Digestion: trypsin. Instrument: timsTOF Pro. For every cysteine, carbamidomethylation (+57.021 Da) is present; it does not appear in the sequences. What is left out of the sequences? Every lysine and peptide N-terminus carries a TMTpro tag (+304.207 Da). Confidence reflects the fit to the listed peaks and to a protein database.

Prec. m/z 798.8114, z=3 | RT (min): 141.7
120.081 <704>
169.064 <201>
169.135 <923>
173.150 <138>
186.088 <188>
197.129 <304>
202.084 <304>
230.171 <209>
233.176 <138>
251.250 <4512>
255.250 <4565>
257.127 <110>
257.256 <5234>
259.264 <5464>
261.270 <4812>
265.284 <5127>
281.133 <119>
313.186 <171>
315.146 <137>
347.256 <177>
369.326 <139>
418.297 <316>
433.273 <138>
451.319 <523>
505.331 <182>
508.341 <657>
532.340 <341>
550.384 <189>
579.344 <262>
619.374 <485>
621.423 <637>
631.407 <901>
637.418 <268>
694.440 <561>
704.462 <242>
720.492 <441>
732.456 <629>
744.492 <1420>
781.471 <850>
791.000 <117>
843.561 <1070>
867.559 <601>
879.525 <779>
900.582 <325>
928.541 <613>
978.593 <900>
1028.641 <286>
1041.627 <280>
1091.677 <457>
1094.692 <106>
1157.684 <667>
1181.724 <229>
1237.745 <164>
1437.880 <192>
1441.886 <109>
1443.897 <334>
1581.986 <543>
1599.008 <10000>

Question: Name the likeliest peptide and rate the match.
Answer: QVVLVGQEPVLFSGSVK
Posterior probability: 0.99
Not ruled out: n/a

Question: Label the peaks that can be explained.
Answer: y1 451.32, y2 550.38, y3 637.42, y4 694.44, y5 781.47, y6 928.54, y7 1041.63, y9 1237.75, y9++ 619.37, b1 433.27, b2 532.34, b3 631.41, b4 744.49, b5 843.56, b6 900.58, b7 1028.64, b8 1157.68, immonium F 120.08

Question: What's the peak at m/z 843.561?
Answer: That peak, m/z 843.561, is b5: the first 5 residues (QVVLV), charge 1+.